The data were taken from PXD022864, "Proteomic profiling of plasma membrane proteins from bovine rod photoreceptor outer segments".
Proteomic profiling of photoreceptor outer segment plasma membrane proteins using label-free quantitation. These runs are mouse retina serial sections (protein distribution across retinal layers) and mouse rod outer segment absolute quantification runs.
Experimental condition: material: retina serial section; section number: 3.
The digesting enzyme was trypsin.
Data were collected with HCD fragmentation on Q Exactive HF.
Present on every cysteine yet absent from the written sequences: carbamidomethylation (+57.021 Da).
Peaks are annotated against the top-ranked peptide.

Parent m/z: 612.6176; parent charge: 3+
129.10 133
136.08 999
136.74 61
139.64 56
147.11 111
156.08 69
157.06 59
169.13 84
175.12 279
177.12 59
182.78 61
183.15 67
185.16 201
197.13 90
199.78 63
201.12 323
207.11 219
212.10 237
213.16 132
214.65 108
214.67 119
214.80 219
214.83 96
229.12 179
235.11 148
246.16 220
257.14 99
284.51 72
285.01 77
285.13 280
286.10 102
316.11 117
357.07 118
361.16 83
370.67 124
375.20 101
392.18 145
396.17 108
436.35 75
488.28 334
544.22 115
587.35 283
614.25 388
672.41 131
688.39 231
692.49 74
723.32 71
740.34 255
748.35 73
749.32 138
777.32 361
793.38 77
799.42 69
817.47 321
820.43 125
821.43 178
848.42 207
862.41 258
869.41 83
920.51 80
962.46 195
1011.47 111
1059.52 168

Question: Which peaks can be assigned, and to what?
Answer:
imm Y: 136.08
y(1): 175.12
int VL-CO: 185.16
int TV: 201.12
int AY-CO: 207.11
int PN: 212.10
int VL: 213.16
int AY: 235.11
y(2): 246.16
a(2): 257.14
b(2): 285.13
int CTV: 361.16
y(3): 375.20
b(3)-H2O: 396.17
y(4): 488.28
y(5): 587.35
b(5): 614.25
y(6): 688.39
a(6): 749.32
b(6): 777.32
y(7): 848.42
y(8): 962.46
y(9): 1059.52

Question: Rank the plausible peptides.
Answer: HFEEAYPNCTVLEAR
Probability correct: 0.99

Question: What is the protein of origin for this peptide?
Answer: Mechanosensitive cation channel TMEM63B (Tmem63b, Q3TWI9, Mus musculus), residues 259 to 273 (shared; other genes: 1).

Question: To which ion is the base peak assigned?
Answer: For m/z 136.08, the assignment is imm Y: the immonium ion of tyrosine.